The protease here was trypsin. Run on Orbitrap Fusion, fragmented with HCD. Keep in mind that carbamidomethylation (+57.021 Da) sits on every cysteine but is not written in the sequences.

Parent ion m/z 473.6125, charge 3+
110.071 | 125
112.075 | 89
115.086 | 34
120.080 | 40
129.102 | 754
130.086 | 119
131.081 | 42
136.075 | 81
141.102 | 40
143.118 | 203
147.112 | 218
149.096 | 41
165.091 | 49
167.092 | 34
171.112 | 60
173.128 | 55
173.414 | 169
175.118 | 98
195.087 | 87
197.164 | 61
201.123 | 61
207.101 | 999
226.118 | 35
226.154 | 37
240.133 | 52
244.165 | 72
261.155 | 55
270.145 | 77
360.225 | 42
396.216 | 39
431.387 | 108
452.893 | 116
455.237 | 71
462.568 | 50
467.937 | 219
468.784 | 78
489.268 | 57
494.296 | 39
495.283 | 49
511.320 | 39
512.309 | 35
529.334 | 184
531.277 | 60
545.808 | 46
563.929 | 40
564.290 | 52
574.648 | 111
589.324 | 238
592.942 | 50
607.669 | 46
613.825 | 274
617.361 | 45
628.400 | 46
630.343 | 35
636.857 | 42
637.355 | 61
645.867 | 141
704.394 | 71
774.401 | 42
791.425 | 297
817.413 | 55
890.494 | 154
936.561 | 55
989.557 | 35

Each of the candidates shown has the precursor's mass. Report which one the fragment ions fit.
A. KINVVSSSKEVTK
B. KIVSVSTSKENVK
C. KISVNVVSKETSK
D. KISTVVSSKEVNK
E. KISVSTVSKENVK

D.

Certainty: confident
Fragment assignments: [(129.102, "y1-18"), (130.086, "y1-17"), (131.081, "y2(2+)"), (147.112, "y1"), (261.155, "y2"), (360.225, "y3"), (396.216, "y7(2+)"), (467.937, "prec-17(3+)"), (489.268, "y4"), (495.283, "y9(2+)"), (511.320, "b5-18"), (512.309, "b5-17"), (529.334, "b5"), (545.808, "y10(2+)"), (589.324, "y11(2+)"), (617.361, "y5"), (628.400, "b6"), (636.857, "b12(2+)"), (637.355, "y12-17(2+)"), (645.867, "y12(2+)"), (704.394, "y6"), (774.401, "y7-17"), (791.425, "y7"), (890.494, "y8"), (989.557, "y9")]